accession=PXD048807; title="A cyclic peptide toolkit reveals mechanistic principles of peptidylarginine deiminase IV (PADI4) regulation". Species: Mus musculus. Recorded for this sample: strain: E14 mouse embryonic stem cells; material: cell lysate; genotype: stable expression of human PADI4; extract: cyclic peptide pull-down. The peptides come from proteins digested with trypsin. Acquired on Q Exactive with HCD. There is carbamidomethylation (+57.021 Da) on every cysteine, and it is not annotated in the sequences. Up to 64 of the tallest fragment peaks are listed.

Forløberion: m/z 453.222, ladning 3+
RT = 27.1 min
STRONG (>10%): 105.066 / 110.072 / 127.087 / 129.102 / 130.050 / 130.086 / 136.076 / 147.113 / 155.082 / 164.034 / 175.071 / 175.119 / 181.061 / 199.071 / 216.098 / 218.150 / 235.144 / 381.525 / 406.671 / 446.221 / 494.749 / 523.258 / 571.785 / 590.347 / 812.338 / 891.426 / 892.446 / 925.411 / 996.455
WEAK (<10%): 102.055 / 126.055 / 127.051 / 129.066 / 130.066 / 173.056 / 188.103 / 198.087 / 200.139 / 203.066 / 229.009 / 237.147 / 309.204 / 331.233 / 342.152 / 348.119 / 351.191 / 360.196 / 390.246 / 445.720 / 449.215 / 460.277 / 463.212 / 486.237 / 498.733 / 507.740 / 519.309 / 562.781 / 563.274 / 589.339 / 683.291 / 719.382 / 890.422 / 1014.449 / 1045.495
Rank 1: SQPGPCRDEIAK
How sure: 99%
Chemical formula: C55H92N18O20S; Monoisotopic mass: 1356.6456 Da; Backbone bonds with an ion: 8 of 11; Taxon: Mus musculus; Residues the ladder does not order: S1-Q2, C6-D8
Peak annotations: 102.055 Imm-E, 129.102 y1-H2O, 130.086 y1-NH3, 147.113 y1, 188.103 a2, 198.087 b2-H2O, 199.071 b2-NH3, 200.139 y2-H2O, 216.098 b2, 218.150 y2, 331.233 y3, 381.525 y10(3+), 446.221 y7(2+), 449.215 b5-H2O, 460.277 y4, 486.237 y8-NH3(2+), 494.749 y8(2+), 523.258 y9(2+), 562.781 y10-H2O(2+), 563.274 y10-NH3(2+), 571.785 y10(2+), 683.291 internal PGPCRD